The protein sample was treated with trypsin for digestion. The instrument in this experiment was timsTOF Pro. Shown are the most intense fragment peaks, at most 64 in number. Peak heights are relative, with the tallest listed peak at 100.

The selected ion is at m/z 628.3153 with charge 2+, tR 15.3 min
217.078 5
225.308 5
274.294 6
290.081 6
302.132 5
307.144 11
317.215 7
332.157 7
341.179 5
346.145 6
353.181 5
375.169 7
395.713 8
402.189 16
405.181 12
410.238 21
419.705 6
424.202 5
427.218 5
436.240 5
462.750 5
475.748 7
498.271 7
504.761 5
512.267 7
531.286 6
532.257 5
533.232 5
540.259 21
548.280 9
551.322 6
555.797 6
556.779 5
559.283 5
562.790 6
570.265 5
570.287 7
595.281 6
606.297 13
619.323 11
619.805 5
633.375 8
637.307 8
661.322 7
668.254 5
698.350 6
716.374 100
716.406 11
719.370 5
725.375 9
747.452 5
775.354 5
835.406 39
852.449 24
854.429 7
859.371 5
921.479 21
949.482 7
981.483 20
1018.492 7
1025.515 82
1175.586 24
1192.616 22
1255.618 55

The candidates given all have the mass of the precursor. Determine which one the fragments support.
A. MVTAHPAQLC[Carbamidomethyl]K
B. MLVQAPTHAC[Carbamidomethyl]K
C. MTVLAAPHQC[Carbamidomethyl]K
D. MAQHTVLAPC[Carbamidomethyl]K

Choice A (MVTAHPAQLC[Carbamidomethyl]K). The b and y ion matches total 11 for A, 3 for B, 5 for C and 4 for D.

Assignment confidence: confident, 99%
Matched peaks: 716.374: y6, 1025.515: y9, 1255.618: parent, 410.238: internal PAQL, 540.259: b5, 619.323: y5, 307.144: y2, 548.280: y4, 637.307: b6, 332.157: b3, 949.482: b9, 562.790: y10^2+, 427.218: y7^2+, 619.805: parent-NH3^2+, 570.265: internal PAQLC[Carbamidomethyl]